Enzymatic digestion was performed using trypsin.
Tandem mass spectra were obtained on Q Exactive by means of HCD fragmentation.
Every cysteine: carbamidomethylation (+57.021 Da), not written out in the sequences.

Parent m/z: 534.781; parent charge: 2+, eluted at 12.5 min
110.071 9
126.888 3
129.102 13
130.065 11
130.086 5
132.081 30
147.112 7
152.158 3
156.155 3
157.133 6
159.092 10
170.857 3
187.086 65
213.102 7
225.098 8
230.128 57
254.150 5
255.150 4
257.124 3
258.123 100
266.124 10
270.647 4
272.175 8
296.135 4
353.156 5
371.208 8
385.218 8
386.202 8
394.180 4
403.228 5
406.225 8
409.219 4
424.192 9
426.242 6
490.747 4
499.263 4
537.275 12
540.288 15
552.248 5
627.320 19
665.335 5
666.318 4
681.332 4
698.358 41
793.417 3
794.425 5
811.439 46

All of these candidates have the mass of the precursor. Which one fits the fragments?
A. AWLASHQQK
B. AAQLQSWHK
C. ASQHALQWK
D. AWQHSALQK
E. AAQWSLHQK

The answer is A, AWLASHQQK.

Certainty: 99%
Assigned peaks:
* 110.071 = imm. H
* 129.102 = y1-H2O
* 130.086 = y1-NH3
* 147.112 = y1
* 159.092 = imm. W
* 225.098 = int(SH)
* 230.128 = a2
* 257.124 = int(QQ)
* 258.123 = b2
* 266.124 = int(HQ)
* 270.647 = y4(2+)
* 296.135 = int(ASH)
* 353.156 = int(SHQ)
* 371.208 = b3
* 385.218 = y3-H2O
* 386.202 = y3-NH3
* 394.180 = int(HQQ)
* 403.228 = y3
* 406.225 = y7(2+)
* 409.219 = int(LASH)
* 424.192 = int(ASHQ)
* 490.747 = y8-NH3(2+)
* 499.263 = y8(2+)
* 540.288 = y4
* 627.320 = y5
* 681.332 = y6-NH3
* 698.358 = y6
* 811.439 = y7